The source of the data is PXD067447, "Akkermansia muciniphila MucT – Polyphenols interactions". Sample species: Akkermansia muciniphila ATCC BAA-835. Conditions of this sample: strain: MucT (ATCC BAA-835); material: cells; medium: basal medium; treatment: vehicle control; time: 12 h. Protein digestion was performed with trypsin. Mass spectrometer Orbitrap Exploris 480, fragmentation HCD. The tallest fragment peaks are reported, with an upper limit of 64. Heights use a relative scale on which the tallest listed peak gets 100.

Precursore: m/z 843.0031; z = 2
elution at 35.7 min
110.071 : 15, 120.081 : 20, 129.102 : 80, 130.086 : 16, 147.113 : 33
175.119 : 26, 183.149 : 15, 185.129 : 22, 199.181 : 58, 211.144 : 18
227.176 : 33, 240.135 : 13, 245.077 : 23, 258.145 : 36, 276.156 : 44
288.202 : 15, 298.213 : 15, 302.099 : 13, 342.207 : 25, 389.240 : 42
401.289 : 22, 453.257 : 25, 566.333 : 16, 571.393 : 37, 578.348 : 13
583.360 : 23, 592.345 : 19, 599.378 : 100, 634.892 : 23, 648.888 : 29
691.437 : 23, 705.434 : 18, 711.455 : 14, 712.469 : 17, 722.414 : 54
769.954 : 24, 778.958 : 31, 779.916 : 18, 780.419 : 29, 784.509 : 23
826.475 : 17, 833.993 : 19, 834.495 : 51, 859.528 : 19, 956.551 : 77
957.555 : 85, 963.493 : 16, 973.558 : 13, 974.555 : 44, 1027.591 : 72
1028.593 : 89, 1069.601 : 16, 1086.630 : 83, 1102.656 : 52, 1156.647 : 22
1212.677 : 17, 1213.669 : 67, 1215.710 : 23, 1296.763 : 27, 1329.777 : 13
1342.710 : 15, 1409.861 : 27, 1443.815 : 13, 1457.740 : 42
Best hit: KINNLKDFLPLLEK (very high)
PTMs: none | Chemical formula: C79H133N19O21 | Calculated mass: 1683.9923 Da | Share of listed intensity explained: 59% | Cleavages seen: 12 of 13 | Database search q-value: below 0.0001 | From protein: Chaperonin GroEL (groEL, B2UKV8) | Position in protein: 225-238 | Taxon: Akkermansia muciniphila | Precursor neutral mass: 1683.992 Da
Annotation: immonium F (120.08), y1-H2O (129.10), y1-NH3 (130.09), y1 (147.11), int LP-CO (183.15), int LP (211.14), y2-H2O (258.15), y2 (276.16), y3 (389.24), b5-NH3 (566.33), b5 (583.36), b10++ (592.35), y5 (599.38), b11++ (648.89), b12++ (705.43), b6 (711.46), y6 (712.47), y12++ (722.41), b13++ (769.95), y13++ (778.96), b7 (826.48), prec-H2O++ (833.99), prec-NH3++ (834.50), y7 (859.53), y8-H2O (956.55), y8-H2O isotope (957.56), b8 (973.56), y8 (974.56), b9-NH3 (1069.60), b9 (1086.63), y9 (1102.66), b11 (1296.76), y11 (1329.78), b12 (1409.86), y12 (1443.82)
Likely co-fragmented peptide: LLDEGQAGDNVGLLLR (2+), giving y1 (175.12), b2 (227.18), y2 (288.20), y3 (401.29), y5 (571.39), y7 (784.51), y10 (1027.59), y12 (1212.68)